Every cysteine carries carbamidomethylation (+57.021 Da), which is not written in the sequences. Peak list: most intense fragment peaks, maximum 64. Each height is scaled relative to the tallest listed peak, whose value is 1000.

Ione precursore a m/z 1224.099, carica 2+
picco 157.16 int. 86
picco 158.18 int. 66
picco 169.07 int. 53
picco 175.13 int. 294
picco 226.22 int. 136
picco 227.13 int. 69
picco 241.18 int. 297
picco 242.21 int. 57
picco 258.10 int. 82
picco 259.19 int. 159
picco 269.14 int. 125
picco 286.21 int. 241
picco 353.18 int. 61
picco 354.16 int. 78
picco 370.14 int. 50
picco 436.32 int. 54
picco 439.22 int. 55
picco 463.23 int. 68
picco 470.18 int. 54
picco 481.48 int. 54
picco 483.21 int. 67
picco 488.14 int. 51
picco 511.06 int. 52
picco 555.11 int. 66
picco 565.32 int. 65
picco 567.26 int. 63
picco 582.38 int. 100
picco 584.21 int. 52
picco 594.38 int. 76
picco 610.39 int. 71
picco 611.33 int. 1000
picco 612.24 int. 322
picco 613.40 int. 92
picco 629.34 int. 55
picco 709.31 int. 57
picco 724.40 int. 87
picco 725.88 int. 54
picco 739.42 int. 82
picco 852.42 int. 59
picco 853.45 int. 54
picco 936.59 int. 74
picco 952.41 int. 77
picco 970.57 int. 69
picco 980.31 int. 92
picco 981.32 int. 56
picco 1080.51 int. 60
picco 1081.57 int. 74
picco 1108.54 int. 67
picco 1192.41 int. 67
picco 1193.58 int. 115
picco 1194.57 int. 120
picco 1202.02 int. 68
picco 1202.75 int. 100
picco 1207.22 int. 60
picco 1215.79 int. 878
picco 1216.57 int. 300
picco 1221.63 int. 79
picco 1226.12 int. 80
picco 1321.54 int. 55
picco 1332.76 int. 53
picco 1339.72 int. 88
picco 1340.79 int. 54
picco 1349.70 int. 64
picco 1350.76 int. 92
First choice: REPQVNQQQLQQLMDMGFTR
Probability correct: 99%
Modifications: none
Molecular formula: C102H167N33O33S2
Theoretical neutral mass: 2446.1845 Da
Explained intensity: 47%
Cleavages seen: 10 of 19
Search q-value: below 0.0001
From protein: E3 ubiquitin-protein ligase HUWE1 (HUWE1, Q7Z6Z7)
Location: 1313-1332
Protein's organism: Homo sapiens
Measured neutral mass: 2446.183 Da
Peak identities:
- 175.13: y1
- 611.33: y5
- 970.57: y8
- 1339.72: y11
- 286.21: b2
- 610.39: b5
- 724.40: b6
- 852.42: b7
- 1108.54: b9
- 1221.63: b10
- 1349.70: b11
- 739.42: b12 2+
- 157.16: y1-H2O
- 259.19: y2-NH3
- 463.23: y4-NH3
- 594.38: y5-NH3
- 709.31: y6-NH3
- 269.14: b2-NH3
- 1332.76: b11-NH3
- 483.21: a4
- 582.38: a5
- 1193.58: a10
- 258.10: a2 or y2-H2O
- 612.24: y5 isotope
- 1340.79: y11 isotope

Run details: Sample species: Homo sapiens. Sample conditions: run type: fraction series; strain: HCCLM3; material: cultured cells; health: hepatocellular carcinoma; medium: DMEM with 10% fetal bovine serum; extract: whole-cell lysate tryptic peptides, high-pH reversed-phase fractionated; fraction: 6. The peptides result from digestion with trypsin. Measured on Q Exactive HF (HCD). Low-resolution MS/MS; allow 0.5 m/z on fragment masses.